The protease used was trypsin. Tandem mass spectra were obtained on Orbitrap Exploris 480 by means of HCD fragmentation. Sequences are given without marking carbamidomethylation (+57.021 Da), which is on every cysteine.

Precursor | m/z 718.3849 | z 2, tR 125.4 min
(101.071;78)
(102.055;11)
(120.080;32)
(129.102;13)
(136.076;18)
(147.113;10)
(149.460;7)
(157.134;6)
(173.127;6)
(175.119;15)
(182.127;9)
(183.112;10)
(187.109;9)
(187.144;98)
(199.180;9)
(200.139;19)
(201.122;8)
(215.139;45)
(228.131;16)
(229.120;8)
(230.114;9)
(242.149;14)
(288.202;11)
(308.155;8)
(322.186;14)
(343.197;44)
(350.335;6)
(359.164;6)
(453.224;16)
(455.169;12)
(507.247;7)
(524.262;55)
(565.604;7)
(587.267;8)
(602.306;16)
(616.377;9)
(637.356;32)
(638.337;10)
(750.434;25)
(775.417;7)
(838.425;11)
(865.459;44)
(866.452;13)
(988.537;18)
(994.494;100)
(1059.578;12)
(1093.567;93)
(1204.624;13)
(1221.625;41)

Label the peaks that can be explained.
immonium Q 101.071 | immonium E 102.055 | immonium F 120.080 | y1 175.119 | a2 187.144 | int. QV-CO 200.139 | int. VE-CO 201.122 | b2 215.139 | int. QV 228.131 | int. VE 229.120 | int. LQ 242.149 | y2 322.186 | b3 343.197 | y3 453.224 | y4 524.262 | y10-H2O(2+) 602.306 | y5 637.356 | y6 750.434 | y7 865.459 | y8 994.494 | y9 1093.567 | y10 1221.625

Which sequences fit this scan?
TLQVEDLIAMFR
Conf.: firm
Other candidates: none in contention

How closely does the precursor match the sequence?
Calc. m/z 718.3843, error +0.8 ppm.

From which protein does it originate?
ATP-binding component of ABC transporter (RL4519, Q1MAN5, Rhizobium johnstonii), residues 238 to 249 (other genes whose proteins hold it: 13).